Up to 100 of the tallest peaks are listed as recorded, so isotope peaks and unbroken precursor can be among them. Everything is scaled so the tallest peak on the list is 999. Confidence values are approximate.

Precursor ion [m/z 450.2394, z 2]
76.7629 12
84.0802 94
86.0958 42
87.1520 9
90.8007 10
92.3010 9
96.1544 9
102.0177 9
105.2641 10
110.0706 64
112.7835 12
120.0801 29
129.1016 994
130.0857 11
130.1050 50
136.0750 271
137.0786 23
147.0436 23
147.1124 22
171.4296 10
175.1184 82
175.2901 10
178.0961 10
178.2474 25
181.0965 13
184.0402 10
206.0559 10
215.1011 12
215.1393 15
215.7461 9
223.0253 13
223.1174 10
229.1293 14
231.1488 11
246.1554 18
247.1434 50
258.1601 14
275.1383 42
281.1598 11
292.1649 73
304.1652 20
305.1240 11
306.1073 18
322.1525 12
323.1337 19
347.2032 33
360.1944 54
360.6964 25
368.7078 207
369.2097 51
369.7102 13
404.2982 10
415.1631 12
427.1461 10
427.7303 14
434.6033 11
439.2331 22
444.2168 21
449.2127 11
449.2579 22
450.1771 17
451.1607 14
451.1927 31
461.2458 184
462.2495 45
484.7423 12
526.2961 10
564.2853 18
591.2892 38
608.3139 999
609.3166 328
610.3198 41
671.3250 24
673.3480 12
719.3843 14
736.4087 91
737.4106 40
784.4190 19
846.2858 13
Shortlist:
1. YKFNTAR (99%)
Chemical formula: C41H62N12O11
Share of listed intensity explained: 61%
Bond coverage: 6 of 6
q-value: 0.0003
Marked peaks: {"84.0802": "K-NH3 immonium", "120.0801": "F immonium", "136.0750": "Y immonium", "137.0786": "Y immonium isotope", "175.1184": "y1", "229.1293": "y2-NH3", "246.1554": "y2", "275.1383": "b2-NH3", "292.1649": "b2", "347.2032": "y3", "360.1944": "y6-NH3++", "360.6964": "y6-NH3++ isotope", "368.7078": "y6++", "369.2097": "y6++ isotope", "369.7102": "y6++ 2nd isotope", "439.2331": "b3", "444.2168": "y4-NH3", "461.2458": "y4", "462.2495": "y4 isotope", "591.2892": "y5-NH3", "608.3139": "y5", "609.3166": "y5 isotope", "610.3198": "y5 2nd isotope", "719.3843": "y6-NH3", "736.4087": "y6", "737.4106": "y6 isotope"}

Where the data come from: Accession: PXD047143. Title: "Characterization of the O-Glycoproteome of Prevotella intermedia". The sample analysed here came from Prevotella intermedia ATCC 25611 = DSM 20706. Digestion was done with trypsin. For these measurements the instrument was Orbitrap Fusion Lumos.